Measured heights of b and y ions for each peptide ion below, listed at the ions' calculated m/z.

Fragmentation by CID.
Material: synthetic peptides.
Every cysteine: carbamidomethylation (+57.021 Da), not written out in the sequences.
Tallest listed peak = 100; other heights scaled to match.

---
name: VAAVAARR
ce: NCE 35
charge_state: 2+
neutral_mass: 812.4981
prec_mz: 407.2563
mz_values: [331.220, 175.119, 322.204, 171.113, 643.400, 357.722, 473.294, 639.394, 242.150, 286.685, 572.363, 341.218, 237.151, 402.257, 714.437, 412.255, 483.293]
intensity_values: [100, 95, 93, 89, 88, 80, 77, 77, 75, 25, 23, 16, 11, 11, 5, 4, 4]
ann: ["y2", "y1", "y6++", "b2", "y6", "y7++", "y4", "b7", "b3", "y5++", "y5", "b4", "y4++", "y3", "y7", "b5", "b6"]

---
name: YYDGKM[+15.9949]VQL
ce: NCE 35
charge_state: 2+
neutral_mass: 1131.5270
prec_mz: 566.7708
mz_values: [806.408, 501.223, 327.134, 485.239, 873.381, 691.381, 260.160, 403.707, 442.161, 969.471, 1001.440, 359.229, 634.359, 437.194, 499.182, 627.277, 774.313]
intensity_values: [100, 42, 27, 10, 10, 4, 3, 3, 3, 3, 3, 2, 2, 1, 1, 1, 1]
ann: ["y7", "b8++", "b2", "y8++", "b7", "y6", "y2", "y7++", "b3", "y8", "b8", "y3", "y5", "b7++", "b4", "b5", "b6"]

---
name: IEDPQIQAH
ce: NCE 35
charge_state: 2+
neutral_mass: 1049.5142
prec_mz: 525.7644
mz_values: [808.395, 693.368, 358.161, 243.134, 404.701, 468.257, 696.356, 355.172, 347.188, 937.437, 469.222, 583.272, 227.114, 824.415, 895.452, 156.077, 455.214, 596.315]
intensity_values: [100, 73, 43, 40, 32, 14, 14, 11, 8, 7, 6, 5, 4, 4, 3, 2, 2, 2]
ann: ["y7", "y6", "b3", "b2", "y7++", "y4", "b6", "y3", "y6++", "y8", "y8++", "b5", "y2", "b7", "b8", "y1", "b4", "y5"]

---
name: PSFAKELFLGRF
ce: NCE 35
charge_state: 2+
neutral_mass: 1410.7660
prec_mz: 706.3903
mz_values: [881.488, 623.851, 639.361, 752.445, 614.348, 1009.583, 1080.620, 492.293, 657.864, 379.209, 773.419, 531.293, 1033.572, 332.160, 403.198, 660.335, 920.488, 505.295, 540.814, 1227.688, 322.187, 545.800, 1090.593, 1314.720, 330.671, 460.747]
intensity_values: [100, 89, 57, 57, 44, 41, 32, 27, 27, 23, 23, 20, 19, 17, 17, 14, 13, 9, 9, 7, 4, 3, 3, 3, 2, 1]
ann: ["y7", "b11++", "y5", "y6", "y10++", "y8", "y9", "y4", "y11++", "y3", "b7", "b5", "b9", "b3", "b4", "b6", "b8", "y8++", "y9++", "y10", "y2", "b10++", "b10", "y11", "b6++", "b8++"]

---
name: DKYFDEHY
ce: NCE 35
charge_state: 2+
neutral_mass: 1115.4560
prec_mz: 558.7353
mz_values: [873.341, 669.288, 501.222, 710.278, 468.198, 448.183, 407.193, 244.129, 935.389, 319.140, 798.330, 182.081, 437.174, 563.210]
intensity_values: [100, 63, 62, 59, 51, 50, 23, 18, 10, 9, 6, 4, 2, 1]
ann: ["y6", "b5", "y7++", "y5", "b7++", "y3", "b3", "b2", "b7", "y2", "b6", "y1", "y6++", "y4"]

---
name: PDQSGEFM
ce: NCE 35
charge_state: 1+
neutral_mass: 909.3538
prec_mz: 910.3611
mz_values: [761.310, 614.242, 341.146, 698.281, 428.178, 485.199, 570.223, 813.308, 297.127]
intensity_values: [100, 88, 34, 22, 12, 12, 3, 3, 2]
ann: ["b7", "b6", "b3", "y6", "b4", "b5", "y5", "y7", "y2"]

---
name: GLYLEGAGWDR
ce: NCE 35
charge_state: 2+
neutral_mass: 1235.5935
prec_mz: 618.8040
mz_values: [661.305, 533.247, 790.348, 576.303, 903.432, 704.361, 334.176, 447.260, 604.284, 476.225, 290.146, 761.383, 947.462, 1066.495, 633.324, 1062.489, 590.293, 452.220]
intensity_values: [100, 99, 69, 48, 35, 33, 30, 18, 17, 16, 14, 12, 12, 10, 7, 6, 4, 2]
ann: ["y6", "y4", "y7", "b5", "y8", "b7", "b3", "b4", "y5", "y3", "y2", "b8", "b9", "y9", "b6", "b10", "y10++", "y8++"]

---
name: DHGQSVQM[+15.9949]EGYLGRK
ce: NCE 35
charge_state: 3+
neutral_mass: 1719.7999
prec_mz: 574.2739
mz_values: [734.864, 253.093, 693.404, 706.354, 473.319, 642.324, 347.206, 360.235, 485.245, 624.274, 752.332, 822.447, 514.709, 549.274, 543.219, 636.383, 525.205, 787.854, 438.173, 450.187, 969.482, 310.115, 1028.410, 411.727, 598.808, 899.368]
intensity_values: [100, 21, 14, 11, 10, 10, 8, 8, 8, 8, 8, 8, 7, 7, 5, 5, 4, 4, 3, 3, 3, 2, 2, 1, 1, 1]
ann: ["y13++", "b2", "y6", "y12++", "y4", "y11++", "y6++", "y3", "y8++", "b6", "b7", "y7", "b9++", "y9++", "b10++", "y5", "b5", "b14++", "b4", "b8++", "y8", "b3", "b9", "y7++", "y10++", "b8"]

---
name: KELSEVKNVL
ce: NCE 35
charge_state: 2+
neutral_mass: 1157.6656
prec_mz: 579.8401
mz_values: [514.293, 686.372, 814.467, 1030.578, 572.377, 901.535, 473.308, 788.451, 464.759, 371.229, 587.304, 258.145, 928.510, 231.170, 458.261, 701.419, 345.213, 351.213, 1027.578, 515.793]
intensity_values: [100, 45, 35, 21, 19, 19, 14, 12, 11, 10, 8, 5, 5, 4, 4, 4, 2, 2, 2, 1]
ann: ["b9++", "b6", "b7", "y9", "y5", "y8", "y4", "y7", "b8++", "b3", "b5", "b2", "b8", "y2", "b4", "y6", "y3", "y6++", "b9", "y9++"]

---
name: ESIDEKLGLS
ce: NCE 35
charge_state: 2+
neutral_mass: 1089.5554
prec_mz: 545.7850
mz_values: [517.334, 761.404, 646.377, 437.748, 493.264, 389.239, 874.488, 381.206, 574.235, 985.520, 219.134, 445.193, 276.155, 217.082, 872.436, 330.166, 702.330, 481.264, 815.415, 436.722]
intensity_values: [100, 62, 36, 20, 20, 16, 14, 8, 8, 7, 6, 6, 5, 4, 4, 3, 3, 2, 2, 1]
ann: ["y5", "y7", "y6", "y8++", "b9++", "y4", "y8", "y7++", "b5", "b9", "y2", "b4", "y3", "b2", "b8", "b3", "b6", "y9++", "b7", "b8++"]

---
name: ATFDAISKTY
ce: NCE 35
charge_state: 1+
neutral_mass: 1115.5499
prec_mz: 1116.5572
mz_values: [935.483, 834.436, 619.309, 706.341, 498.256, 682.377, 506.225, 611.340, 797.404, 411.224, 435.187, 944.472]
intensity_values: [100, 19, 17, 15, 12, 10, 7, 4, 4, 3, 3, 3]
ann: ["b9", "b8", "b6", "b7", "y4", "y6", "b5", "y5", "y7", "y3", "b4", "y8"]

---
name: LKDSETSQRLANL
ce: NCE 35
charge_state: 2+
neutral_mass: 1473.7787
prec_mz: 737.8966
mz_values: [672.349, 681.355, 1233.607, 615.328, 1118.580, 902.505, 801.458, 674.336, 1229.648, 573.288, 579.809, 586.367, 1045.527, 357.213, 714.426, 1031.548, 1158.611, 242.186, 889.426, 523.267, 761.368, 246.145, 357.716, 444.245, 617.307, 430.266]
intensity_values: [100, 47, 44, 42, 26, 25, 17, 15, 11, 10, 10, 10, 10, 8, 8, 7, 7, 6, 5, 4, 3, 2, 2, 2, 2, 1]
ann: ["b12++", "y12++", "y11", "b11++", "y10", "y8", "y7", "b6", "b11", "b5", "b10++", "y5", "b9", "b3", "y6", "y9", "b10", "b2", "b8", "b9++", "b7", "y2", "y6++", "b4", "y11++", "y4"]

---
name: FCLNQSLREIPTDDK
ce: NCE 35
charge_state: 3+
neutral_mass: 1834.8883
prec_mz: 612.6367
mz_values: [764.902, 575.267, 708.360, 845.399, 308.106, 587.309, 262.140, 631.322, 543.793, 651.338, 1261.636, 421.190, 487.251, 663.292, 787.885, 535.233, 1148.552]
intensity_values: [100, 35, 26, 16, 14, 6, 5, 4, 3, 3, 3, 2, 2, 2, 2, 1, 1]
ann: ["y13++", "y5", "y12++", "b14++", "b2", "y10++", "y2", "b10++", "y9++", "y11++", "b10", "b3", "y8++", "b5", "b13++", "b4", "b9"]